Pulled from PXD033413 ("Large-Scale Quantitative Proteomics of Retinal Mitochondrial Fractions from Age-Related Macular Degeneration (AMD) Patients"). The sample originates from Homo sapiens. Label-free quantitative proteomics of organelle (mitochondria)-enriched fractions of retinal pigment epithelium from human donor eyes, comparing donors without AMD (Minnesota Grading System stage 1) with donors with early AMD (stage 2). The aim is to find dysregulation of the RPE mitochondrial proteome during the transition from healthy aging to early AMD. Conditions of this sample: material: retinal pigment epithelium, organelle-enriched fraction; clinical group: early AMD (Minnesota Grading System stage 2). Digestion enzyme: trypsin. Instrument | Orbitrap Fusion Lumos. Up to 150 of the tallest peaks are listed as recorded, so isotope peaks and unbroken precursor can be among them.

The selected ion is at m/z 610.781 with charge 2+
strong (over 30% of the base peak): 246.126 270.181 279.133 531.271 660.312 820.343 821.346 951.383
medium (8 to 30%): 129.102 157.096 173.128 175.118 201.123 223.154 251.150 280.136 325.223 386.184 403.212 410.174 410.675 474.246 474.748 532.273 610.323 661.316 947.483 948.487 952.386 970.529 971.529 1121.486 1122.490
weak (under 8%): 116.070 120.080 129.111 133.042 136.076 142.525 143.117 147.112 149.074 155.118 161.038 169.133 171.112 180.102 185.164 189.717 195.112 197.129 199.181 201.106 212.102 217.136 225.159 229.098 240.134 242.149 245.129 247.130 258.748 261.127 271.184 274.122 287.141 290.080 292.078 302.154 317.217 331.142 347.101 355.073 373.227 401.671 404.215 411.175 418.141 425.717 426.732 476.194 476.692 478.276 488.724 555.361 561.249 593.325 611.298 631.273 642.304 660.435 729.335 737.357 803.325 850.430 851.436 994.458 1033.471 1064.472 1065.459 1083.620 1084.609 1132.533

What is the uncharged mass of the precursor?
1219.547 Da, the result of (m/z minus 1.00728) times 2.

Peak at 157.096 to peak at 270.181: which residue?
Observed difference: 113.085. Matching residue: leucine or isoleucine (L/I). Residue mass: 113.084.

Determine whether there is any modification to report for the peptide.
Yes. Mods: carbamidomethylation on C5.

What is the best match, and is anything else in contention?
#1 VGLMC[Carbamidomethyl]EGAPMR (prob. 0.99)

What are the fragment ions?
175.118	y(1)
403.212	y(3)
474.246	y(4)
531.271	y(5)
660.312	y(6)
820.343	y(7)
951.383	y(8)
476.194	y(8)++
1064.472	y(9)
1121.486	y(10)
157.096	b(2)
270.181	b(3)
561.249	b(5)
386.184	y(3)-NH3
642.304	y(6)-H2O
803.325	y(7)-NH3
401.671	y(7)-H2O++
129.102	a(2)
143.117	internal GL-CO
171.112	internal GL
201.106	internal PM-CO
217.136	internal LM-CO
229.098	internal PM
245.129	internal LM
290.080	internal C[Carbamidomethyl]E
292.078	internal MC[Carbamidomethyl]
302.154	internal GLM
347.101	internal C[Carbamidomethyl]EG
418.141	internal C[Carbamidomethyl]EGA
133.042	imm(C(cam))
271.184	b(3) iso1
404.215	y(3) iso1
476.692	y(8)++ iso1
532.273	y(5) iso1
661.316	y(6) iso1
821.346	y(7) iso1
952.386	y(8) iso1
1122.490	y(10) iso1

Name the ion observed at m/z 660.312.
The peak at m/z 660.312 comes from y(6), that is, the last 6 residues (EGAPMR), charge 1+.

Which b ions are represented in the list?
b2, b3 and b5.